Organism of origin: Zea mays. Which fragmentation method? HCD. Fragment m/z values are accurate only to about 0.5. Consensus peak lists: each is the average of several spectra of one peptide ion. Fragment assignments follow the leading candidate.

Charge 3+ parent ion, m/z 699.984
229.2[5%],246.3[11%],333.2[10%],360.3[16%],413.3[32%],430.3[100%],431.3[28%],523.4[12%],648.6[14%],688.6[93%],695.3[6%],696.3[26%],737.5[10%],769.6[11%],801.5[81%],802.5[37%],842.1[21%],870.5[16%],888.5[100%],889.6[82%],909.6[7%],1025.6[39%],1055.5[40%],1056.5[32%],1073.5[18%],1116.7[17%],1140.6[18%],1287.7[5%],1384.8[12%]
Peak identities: y2 +AR = 246.3; y3 +S = 333.2; y4 +P = 430.3; y8 = 801.5; y9 +S = 888.5; y10 +H = 1025.6; y11 +D = 1140.6; y12 +F = 1287.7; y13 +P = 1384.8; b10 = 1073.5; y2-NH3 = 229.2; y4-NH3 = 413.3; y9-H2O = 870.5; y17-H2O++ = 842.1; b7-H2O = 696.3; b10-H2O = 1055.5; b15-H2O++ = 769.6; y4 M+1 = 431.3; y8 M+1 = 802.5; b10-H2O M+1 = 1056.5
Proposed peptides:
1. HPYGGDSPFDHSNSGLPSAR: 0.90
Modified residues: none | Calculated mass: 2096.9300 Da | Intensity explained: 71% | Cleavages seen: 9 of 19 | Stretches of unproven order: H1-S7, N13-L16, A19-R20